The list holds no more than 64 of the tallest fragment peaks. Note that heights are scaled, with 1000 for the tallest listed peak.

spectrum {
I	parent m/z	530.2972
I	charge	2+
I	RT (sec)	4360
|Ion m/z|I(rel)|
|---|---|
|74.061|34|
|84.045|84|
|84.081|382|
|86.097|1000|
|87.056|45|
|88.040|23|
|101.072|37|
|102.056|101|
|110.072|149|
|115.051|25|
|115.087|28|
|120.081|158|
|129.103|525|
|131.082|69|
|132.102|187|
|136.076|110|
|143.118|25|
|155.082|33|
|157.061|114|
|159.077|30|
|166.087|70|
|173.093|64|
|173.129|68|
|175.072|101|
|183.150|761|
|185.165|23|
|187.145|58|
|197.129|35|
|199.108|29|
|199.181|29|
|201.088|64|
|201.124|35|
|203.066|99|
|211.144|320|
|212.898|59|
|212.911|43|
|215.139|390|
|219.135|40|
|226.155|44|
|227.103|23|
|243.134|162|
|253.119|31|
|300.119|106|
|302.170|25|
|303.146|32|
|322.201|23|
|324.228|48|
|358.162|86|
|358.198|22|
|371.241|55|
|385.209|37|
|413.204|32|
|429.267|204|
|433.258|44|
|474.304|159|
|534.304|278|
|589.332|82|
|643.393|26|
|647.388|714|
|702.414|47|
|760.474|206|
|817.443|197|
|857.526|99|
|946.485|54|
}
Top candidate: SDPILYRPV
Estimated confidence: 0.99
Alternative assignments: none
Modified residues: none; Molecular formula: C49H78N12O14; Monoisotopic mass: 1058.5760 Da; Precursor mass error: +3.6 ppm; Intensity explained: 57%; Backbone bonds with an ion: 6 of 8; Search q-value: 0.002; Protein match: Pyruvate kinase PKM (PKM, P14618); Position in protein: 100-108
Assigned peaks:
| m/z | ion |
|---|---|
| 215.139 | y2 +PV |
| 371.241 | y3 +R |
| 534.304 | y4 +Y |
| 647.388 | y5 +L |
| 760.474 | y6 +I |
| 857.526 | y7 +P |
| 429.267 | y7++ |
| 203.066 | b2 +SD |
| 300.119 | b3 +P |
| 413.204 | b4 +I |
| 197.129 | y2-H2O |
| 175.072 | a2 |
| 385.209 | a4 |
| 183.150 | internal-PI-CO |
| 211.144 | internal-PI |
| 324.228 | internal-PIL |
| 433.258 | internal-LYR |
| 643.393 | internal-PILYR |
| 86.097 | immonium L/I |
| 88.040 | immonium D |
| 136.076 | immonium Y |
Apparently also in the isolation window: LEDLDSRVL (2+), giving y1 132.102, b2 243.134, b3 358.162, y4 474.304, y5 589.332, y6 702.414, y7 817.443, y8 946.485

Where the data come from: Sample organism: Homo sapiens. The sample: strain: HAP1; material: cultured cells; extract: HLA class I immunopeptides (W6/32 immunoprecipitation). The experiment did not involve protease digestion of the sample. Fragment spectra were generated by HCD and measured on Q Exactive HF.